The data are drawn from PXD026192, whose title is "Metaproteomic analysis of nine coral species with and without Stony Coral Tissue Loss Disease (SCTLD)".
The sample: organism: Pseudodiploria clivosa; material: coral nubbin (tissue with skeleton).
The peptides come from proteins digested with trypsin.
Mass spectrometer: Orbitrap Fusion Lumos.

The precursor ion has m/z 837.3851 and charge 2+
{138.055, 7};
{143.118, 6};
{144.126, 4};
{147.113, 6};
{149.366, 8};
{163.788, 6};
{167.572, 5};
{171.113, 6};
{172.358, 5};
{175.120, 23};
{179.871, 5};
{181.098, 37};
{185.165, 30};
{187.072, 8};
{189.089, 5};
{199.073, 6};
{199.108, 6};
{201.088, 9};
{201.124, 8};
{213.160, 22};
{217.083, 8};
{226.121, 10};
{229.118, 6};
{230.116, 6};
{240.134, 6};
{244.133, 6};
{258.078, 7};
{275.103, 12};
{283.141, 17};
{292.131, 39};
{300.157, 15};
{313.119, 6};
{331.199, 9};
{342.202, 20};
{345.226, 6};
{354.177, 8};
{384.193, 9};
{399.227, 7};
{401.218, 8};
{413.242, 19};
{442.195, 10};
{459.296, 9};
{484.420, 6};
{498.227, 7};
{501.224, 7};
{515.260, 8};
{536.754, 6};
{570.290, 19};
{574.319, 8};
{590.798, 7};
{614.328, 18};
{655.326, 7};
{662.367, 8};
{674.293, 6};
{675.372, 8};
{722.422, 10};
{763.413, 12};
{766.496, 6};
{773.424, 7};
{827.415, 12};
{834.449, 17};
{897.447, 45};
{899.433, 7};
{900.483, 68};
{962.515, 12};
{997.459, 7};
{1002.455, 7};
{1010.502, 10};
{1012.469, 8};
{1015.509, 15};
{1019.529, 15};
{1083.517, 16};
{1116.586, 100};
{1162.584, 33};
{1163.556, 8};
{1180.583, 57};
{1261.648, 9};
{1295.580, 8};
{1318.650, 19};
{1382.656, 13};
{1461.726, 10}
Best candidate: YQSDPGQATAYM[Oxidation]LGR (99%)
Formula: C71H108N20O25S
Theoretical neutral mass: 1672.7515 Da
Share of listed intensity explained: 40%
Neutral mass: 1672.756 Da
Assignments: y(11)-CH4SO = 1116.59, y(11) = 1180.58, b(2) = 292.13, y(11)-H2O = 1162.58, y(1) = 175.12, y(13)-CH4SO = 1318.65, int PGQ = 283.14, y(8)-CH4SO = 834.45, y(10) = 1083.52, y(10)-CH4SO = 1019.53, y(13) = 1382.66, y(7) = 827.42, b(2)-NH3 = 275.10, y(9)-CH4SO = 962.52, y(7)-CH4SO = 763.41, int PGQA = 354.18, y(6)-CH4SO = 662.37, y(11)-NH3 = 1163.56, y(11) 2+ = 590.80, y(5) = 655.33, y(3) = 345.23